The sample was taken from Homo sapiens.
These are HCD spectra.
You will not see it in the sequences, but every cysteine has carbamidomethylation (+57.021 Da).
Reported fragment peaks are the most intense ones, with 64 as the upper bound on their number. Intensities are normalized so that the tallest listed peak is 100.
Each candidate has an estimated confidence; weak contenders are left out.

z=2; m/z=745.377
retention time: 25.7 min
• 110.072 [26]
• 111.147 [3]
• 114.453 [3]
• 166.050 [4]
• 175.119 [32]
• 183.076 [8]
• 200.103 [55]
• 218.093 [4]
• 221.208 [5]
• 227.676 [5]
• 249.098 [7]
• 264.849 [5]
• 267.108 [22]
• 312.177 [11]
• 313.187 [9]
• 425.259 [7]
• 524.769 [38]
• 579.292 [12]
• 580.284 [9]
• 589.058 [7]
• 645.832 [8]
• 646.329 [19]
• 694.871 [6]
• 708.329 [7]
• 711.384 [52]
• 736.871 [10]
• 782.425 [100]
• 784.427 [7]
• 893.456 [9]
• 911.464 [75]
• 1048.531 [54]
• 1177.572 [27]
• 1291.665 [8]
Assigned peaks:
  110.072 imm H
  175.119 y1
  183.076 b2-NH3
  200.103 b2
  249.098 internal-EH-H2O
  267.108 internal-EH
  312.177 y2
  313.187 b3
  425.259 y3
  524.769 y9^2
  579.292 b5
  580.284 y10-H2O^2
  645.832 y11^2
  708.329 b6
  711.384 y6
  736.871 parent-NH3^2
  782.425 y7
  893.456 y8-H2O
  911.464 y8
  1048.531 y9
  1177.572 y10
Leading candidate: AQLEHEAGTQLHR
Chance of being right: 99%
Other candidates: nothing close
Monoisotopic mass: 1488.7433 Da; Intensity explained: 89%; Bond coverage: 9 of 12; Residues whose order the peaks leave open: A1-Q2, G8-Q10